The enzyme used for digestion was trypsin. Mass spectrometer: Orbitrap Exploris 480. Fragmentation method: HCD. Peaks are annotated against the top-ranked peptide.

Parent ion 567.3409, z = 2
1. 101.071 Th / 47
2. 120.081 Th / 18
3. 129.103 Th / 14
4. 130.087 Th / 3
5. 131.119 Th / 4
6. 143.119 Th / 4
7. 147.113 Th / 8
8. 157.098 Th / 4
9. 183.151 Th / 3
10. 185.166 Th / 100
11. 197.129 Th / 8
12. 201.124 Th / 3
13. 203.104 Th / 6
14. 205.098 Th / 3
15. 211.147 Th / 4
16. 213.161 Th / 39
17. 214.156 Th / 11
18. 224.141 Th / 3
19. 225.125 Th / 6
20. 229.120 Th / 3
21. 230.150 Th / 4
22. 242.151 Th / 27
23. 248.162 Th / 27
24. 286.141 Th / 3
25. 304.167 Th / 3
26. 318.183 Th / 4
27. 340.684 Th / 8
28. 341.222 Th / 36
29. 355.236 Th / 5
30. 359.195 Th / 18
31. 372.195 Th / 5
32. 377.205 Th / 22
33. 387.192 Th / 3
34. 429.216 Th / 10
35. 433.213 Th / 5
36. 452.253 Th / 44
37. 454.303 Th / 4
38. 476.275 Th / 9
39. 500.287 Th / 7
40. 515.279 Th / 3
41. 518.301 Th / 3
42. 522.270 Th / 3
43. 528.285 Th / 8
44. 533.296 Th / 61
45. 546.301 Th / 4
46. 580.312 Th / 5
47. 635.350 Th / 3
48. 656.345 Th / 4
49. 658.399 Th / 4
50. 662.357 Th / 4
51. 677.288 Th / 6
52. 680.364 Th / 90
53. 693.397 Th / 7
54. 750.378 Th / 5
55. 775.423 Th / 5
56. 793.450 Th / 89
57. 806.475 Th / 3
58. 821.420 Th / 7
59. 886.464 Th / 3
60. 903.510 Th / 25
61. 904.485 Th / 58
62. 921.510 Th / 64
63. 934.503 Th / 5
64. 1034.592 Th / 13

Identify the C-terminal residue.
K = lysine.

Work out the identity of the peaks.
imm(Q) (101.071), imm(F) (120.081), y1-H2O (129.103), y1-NH3 (130.087), y1 (147.113), internal-GV (157.098), a2 (185.166), internal-VE-CO (201.124), internal-FG (205.098), b2 (213.161), internal-LQ-CO (214.156), internal-VE (229.120), y2-H2O (230.150), internal-LQ (242.151), y2 (248.162), internal-GVE (286.141), internal-FGV (304.167), internal-LFG (318.183), y6^2 (340.684), b3 (341.222), internal-LQL (355.236), y3-H2O (359.195), y3 (377.205), internal-GVET (387.192), internal-FGVE (433.213), y8-H2O^2 (452.253), b4 (454.303), y4 (476.275), y5 (533.296), b6 (658.399), y6-H2O (662.357), y6 (680.364), y7 (793.450), y8-NH3 (904.485), y8 (921.510), y9 (1034.592)

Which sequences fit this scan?
1. VLQLFGVETK (prob. 90%)
Probably mixed in: EALADLEAFR [z=2] - y4 (522.270), y5 (635.350), y6 (750.378), y7 (821.420), y8 (934.503)